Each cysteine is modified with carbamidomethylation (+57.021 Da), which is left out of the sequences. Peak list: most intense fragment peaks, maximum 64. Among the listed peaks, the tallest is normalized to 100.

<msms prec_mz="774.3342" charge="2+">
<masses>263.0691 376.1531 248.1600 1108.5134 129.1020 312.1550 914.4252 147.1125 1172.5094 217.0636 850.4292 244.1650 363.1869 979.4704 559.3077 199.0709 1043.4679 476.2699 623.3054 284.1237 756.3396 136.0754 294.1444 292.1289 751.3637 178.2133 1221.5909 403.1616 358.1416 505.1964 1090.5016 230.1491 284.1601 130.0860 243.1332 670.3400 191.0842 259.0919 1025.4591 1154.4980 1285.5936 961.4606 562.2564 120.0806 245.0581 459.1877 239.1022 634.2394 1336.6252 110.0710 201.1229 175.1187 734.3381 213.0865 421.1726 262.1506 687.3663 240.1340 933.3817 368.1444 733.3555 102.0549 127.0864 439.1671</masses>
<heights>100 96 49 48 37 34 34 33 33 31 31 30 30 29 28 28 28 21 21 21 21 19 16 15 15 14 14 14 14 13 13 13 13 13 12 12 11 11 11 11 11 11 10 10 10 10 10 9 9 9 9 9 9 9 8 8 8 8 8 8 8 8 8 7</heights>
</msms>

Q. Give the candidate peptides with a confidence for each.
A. M(+15.99)DLEEYQM(+15.99)IDTK
ID confidence: almost certain, 99%

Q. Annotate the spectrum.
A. 147.1125 [y1 +K], 248.1600 [y2 +T], 363.1869 [y3 +D], 476.2699 [y4 +I], 623.3054 [y5 +M(+15.99)], 751.3637 [y6 +Q], 914.4252 [y7 +Y], 1043.4679 [y8 +E], 1172.5094 [y9 +E], 1285.5936 [y10 +L], 263.0691 [b2 +M(+15.99)D], 376.1531 [b3 +L], 505.1964 [b4 +E], 634.2394 [b5 +E], 129.1020 [y1-18], 130.0860 [y1-17], 230.1491 [y2-18], 559.3077 [y5-64], 687.3663 [y6-64], 733.3555 [y6-18], 734.3381 [y6-17], 850.4292 [y7-64], 979.4704 [y8-64], 1025.4591 [y8-18], 1108.5134 [y9-64], 1154.4980 [y9-18], 1221.5909 [y10-64], 1336.6252 [y11-64], 199.0709 [b2-64], 245.0581 [b2-18], 312.1550 [b3-64], 358.1416 [b3-18], 243.1332 [LE internal], 259.0919 [EE internal], 292.1289 [YQ internal], 403.1616 [EYQ-18 internal], 421.1726 [EYQ internal], 439.1671 [YQM(+15.99) internal], 102.0549 [immonium E], 136.0754 [immonium Y]

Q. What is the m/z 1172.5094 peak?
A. The signal at m/z 1172.5094 is annotated y9: the last 9 residues (EEYQMIDTK), charge 1+.